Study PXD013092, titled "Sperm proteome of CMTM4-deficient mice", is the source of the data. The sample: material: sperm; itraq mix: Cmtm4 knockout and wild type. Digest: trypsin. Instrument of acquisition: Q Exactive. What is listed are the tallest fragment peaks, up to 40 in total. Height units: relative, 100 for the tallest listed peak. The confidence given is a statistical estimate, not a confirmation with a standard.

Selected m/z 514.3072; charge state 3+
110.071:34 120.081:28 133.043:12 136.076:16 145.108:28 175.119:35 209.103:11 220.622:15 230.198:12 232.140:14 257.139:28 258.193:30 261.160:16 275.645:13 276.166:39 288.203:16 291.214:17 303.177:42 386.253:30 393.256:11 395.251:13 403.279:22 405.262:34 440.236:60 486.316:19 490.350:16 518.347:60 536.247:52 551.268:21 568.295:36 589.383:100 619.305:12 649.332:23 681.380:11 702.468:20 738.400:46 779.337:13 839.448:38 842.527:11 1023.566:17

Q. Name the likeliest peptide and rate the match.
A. [+144.1021]-LFIALTGLQHAGR, probability 99%

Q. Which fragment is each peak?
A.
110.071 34 Imm-H
120.081 28 Imm-F
133.043 12 ?
136.076 16 ?
145.108 28 cleaved tag
175.119 35 y1
209.103 11 internal HA
220.622 15 y4(2+)
230.198 12 a1
232.140 14 y2
257.139 28 ?
258.193 30 b1
261.160 16 internal FI
275.645 13 ?
276.166 39 ?
288.203 16 ?
291.214 17 ?
303.177 42 y3
386.253 30 ?
393.256 11 ?
395.251 13 ?
403.279 22 ?
405.262 34 b2
440.236 60 y4
486.316 19 ?
490.350 16 a3
518.347 60 b3
536.247 52 ?
551.268 21 y5-NH3
568.295 36 y5
589.383 100 b4
619.305 12 ?
649.332 23 ?
681.380 11 y6
702.468 20 b5
738.400 46 y7
779.337 13 ?
839.448 38 y8
842.527 11 b7-H2O
1023.566 17 y10